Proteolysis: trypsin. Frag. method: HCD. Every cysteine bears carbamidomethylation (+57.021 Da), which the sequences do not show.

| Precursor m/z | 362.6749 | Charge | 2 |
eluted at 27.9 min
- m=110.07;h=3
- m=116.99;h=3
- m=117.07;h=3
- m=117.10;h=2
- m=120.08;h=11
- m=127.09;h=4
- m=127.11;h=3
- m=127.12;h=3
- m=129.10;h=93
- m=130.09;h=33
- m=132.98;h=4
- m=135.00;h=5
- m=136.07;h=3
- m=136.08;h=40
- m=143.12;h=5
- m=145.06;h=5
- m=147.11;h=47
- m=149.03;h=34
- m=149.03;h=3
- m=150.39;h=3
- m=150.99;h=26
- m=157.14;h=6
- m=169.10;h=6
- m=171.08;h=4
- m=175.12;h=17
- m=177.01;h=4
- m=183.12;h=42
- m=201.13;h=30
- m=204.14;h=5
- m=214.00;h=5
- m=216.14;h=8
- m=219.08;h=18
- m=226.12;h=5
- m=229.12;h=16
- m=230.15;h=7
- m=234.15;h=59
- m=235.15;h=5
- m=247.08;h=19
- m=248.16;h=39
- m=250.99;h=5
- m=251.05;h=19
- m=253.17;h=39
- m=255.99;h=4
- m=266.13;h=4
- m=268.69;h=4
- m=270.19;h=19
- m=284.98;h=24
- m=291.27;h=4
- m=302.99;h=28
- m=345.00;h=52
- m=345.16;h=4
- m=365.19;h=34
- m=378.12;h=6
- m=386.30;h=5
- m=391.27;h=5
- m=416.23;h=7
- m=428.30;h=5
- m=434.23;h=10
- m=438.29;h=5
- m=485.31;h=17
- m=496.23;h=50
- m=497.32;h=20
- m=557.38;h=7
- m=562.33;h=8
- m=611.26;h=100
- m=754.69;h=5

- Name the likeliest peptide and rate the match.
  LDMMSK
Confidence in the match: 99%

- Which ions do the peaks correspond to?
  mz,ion
147.11,y1
234.15,y2
365.19,y3
496.23,y4
611.26,y5
229.12,b2
129.10,y1-18
130.09,y1-17
216.14,y2-18
201.13,a2
378.12,DMM internal

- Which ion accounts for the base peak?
  The peak at m/z 611.26 is assigned to y5, which represents the last 5 residues (DMMSK), charge 1+.

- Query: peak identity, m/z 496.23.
  It is y4 at m/z 496.23: the last 4 residues (MMSK), charge 1+.